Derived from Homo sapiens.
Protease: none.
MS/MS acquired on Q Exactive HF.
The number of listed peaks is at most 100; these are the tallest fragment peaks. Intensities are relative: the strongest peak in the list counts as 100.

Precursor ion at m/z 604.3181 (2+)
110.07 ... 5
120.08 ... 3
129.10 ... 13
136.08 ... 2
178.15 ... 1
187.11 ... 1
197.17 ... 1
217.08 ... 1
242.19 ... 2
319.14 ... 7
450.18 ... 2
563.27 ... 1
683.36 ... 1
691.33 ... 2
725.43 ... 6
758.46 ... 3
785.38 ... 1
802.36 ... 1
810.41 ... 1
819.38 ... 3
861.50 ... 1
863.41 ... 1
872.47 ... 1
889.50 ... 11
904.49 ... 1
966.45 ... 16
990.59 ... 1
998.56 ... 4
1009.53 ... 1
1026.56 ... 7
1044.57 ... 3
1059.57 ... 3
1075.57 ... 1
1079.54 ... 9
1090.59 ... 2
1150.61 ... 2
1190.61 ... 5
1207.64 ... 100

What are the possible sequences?
KLFQQIMHY
Reliability: high

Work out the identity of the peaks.
* 319.14 = y2
* 450.18 = y3
* 563.27 = y4
* 691.33 = y5
* 819.38 = y6
* 966.45 = y7
* 1079.54 = y8
* 242.19 = b2
* 758.46 = b6
* 889.50 = b7
* 1026.56 = b8
* 802.36 = y6-NH3
* 872.47 = b7-NH3
* 1009.53 = b8-NH3
* 861.50 = a7
* 998.56 = a8
* 1207.64 = precursor
* 110.07 = imm(H)
* 120.08 = imm(F)
* 136.08 = imm(Y)

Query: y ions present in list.
y2, y3, y4, y5, y6, y7 and y8.